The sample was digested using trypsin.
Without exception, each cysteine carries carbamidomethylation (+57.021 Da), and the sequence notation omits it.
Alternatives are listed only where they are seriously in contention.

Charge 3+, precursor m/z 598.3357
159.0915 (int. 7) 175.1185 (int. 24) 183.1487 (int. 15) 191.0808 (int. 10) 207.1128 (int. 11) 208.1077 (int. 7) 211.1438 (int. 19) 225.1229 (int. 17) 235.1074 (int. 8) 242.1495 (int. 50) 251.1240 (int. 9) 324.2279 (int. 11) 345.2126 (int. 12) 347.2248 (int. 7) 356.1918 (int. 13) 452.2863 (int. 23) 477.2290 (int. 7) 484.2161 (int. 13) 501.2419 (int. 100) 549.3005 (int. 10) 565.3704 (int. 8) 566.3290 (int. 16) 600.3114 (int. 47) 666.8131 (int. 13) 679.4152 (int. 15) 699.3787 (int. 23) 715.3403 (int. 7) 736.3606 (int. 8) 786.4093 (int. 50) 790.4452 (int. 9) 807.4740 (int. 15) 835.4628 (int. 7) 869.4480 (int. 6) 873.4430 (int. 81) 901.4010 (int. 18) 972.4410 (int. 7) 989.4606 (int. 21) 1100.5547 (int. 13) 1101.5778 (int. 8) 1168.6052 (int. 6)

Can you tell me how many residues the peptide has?
The peptide is 16 residues long.

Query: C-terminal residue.
Arginine [R].

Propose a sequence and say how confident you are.
LQPLLQNLSSVVPNDR - secure, 99%

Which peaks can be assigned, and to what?
  175.1185 y1
  183.1487 internal PL-CO
  211.1438 internal PL
  225.1229 b2-NH3
  242.1495 b2
  251.1240 y4^2
  324.2279 internal PLL
  356.1918 internal LQN
  452.2863 b4
  484.2161 y4-NH3
  501.2419 y4
  565.3704 b5
  566.3290 internal PLLQN
  600.3114 y5
  679.4152 internal PLLQNL
  699.3787 y6
  786.4093 y7
  790.4452 b7-NH3
  807.4740 b7
  873.4430 y8

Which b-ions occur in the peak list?
b2, b4, b5 and b7.

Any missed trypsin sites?
There are none.

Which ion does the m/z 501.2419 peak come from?
m/z 501.2419, ion y4, the last 4 residues (PNDR), charge 1+.

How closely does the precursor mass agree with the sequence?
Expected m/z 598.3354; deviation +0.5 ppm.